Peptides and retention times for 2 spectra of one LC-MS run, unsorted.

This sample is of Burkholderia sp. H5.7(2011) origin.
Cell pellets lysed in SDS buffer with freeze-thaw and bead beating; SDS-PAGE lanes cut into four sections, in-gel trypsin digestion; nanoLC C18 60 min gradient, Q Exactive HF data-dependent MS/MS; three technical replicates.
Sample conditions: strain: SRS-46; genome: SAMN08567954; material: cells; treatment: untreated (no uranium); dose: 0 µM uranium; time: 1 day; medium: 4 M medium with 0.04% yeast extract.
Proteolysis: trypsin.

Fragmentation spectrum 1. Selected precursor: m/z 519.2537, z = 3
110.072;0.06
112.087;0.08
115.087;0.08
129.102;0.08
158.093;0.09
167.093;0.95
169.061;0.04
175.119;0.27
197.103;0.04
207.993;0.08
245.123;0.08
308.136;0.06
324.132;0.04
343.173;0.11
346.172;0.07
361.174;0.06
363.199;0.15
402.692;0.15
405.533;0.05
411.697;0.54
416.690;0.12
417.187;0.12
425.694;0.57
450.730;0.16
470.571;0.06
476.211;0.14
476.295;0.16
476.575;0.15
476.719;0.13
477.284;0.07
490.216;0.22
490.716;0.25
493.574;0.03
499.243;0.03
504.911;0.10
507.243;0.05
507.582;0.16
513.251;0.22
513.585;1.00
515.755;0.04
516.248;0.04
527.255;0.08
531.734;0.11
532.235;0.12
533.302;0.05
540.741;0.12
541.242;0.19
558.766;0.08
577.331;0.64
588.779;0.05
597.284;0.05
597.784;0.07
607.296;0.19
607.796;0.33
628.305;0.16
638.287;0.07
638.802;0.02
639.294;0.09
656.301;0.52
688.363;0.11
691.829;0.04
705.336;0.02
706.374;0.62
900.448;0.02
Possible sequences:
* EGRPSEH(cam)ETLTSR (prob. 90%)
Annotation: y5 = 577.33; y6 = 706.37; b7++ = 425.69; b6 = 656.30; y1 = 175.12; b8++ 13C = 490.72; b8++ = 490.22; parent-H2O+++ = 513.25; y10++ = 607.30; y7++ = 450.73; a6 = 628.31; y3 = 363.20; b7-H2O++ 13C = 417.19; b7-H2O++ = 416.69; b9++ = 540.74; b9-H2O++ 13C = 532.24; b9-H2O++ = 531.73; y6-H2O = 688.36; b3 = 343.17; y1-NH3 = 158.09; b11-NH3++ = 639.29; b5 = 527.26; y2-NH3 = 245.12; y9++ = 558.77; imm R-NH3 = 112.09; b6-H2O = 638.29; y3-NH3 = 346.17; imm H = 110.07; b10++ = 597.28; b2-H2O = 169.06; internal EH(cam) = 324.13; y12-NH3++ = 705.34; b11-H2O++ = 638.80; y7 = 900.45
RT (min): 18.7

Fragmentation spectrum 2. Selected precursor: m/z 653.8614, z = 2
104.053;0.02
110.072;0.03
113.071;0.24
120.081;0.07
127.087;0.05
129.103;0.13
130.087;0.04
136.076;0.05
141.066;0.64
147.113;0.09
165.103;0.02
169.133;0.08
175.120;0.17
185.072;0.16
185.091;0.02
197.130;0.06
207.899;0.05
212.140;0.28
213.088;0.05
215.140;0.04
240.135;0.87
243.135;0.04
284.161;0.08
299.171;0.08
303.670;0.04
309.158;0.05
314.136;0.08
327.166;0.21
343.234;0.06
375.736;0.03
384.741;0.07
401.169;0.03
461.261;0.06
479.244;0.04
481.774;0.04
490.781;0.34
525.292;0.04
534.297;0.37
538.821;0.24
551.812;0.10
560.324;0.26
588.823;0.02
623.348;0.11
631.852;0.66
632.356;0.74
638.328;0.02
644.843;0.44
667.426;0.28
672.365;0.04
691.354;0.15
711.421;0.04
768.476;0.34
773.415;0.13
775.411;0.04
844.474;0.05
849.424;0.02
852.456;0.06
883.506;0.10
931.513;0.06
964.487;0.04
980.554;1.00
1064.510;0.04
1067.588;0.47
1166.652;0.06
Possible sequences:
* (carb)-PVSPDTPARPVK (prob. 85%)
* other (prob. 15%)
Annotation: y9 = 980.55; b2 = 240.14; b1 = 141.07; y10 = 1067.59; y10++ = 534.30; y7 = 768.48; y9++ = 490.78; y6 = 667.43; a2 = 212.14; a1 = 113.07; b3 = 327.17; y1-H2O = 129.10; y8 = 883.51; y1 = 147.11; a3 = 299.17; internal PV-CO = 169.13; internal VSP = 284.16; internal PDT = 314.14; y7++ = 384.74; y11 = 1166.65; y3 = 343.23; internal PV = 197.13; internal PD = 213.09; b3-H2O = 309.16; y10-H2O++ = 525.29; b9 = 964.49; y9-H2O++ = 481.77; y1-NH3 = 130.09; internal SPDT = 401.17; y7-H2O++ = 375.74; internal SP = 185.09; internal PDTPAR = 638.33
RT (min): 27.8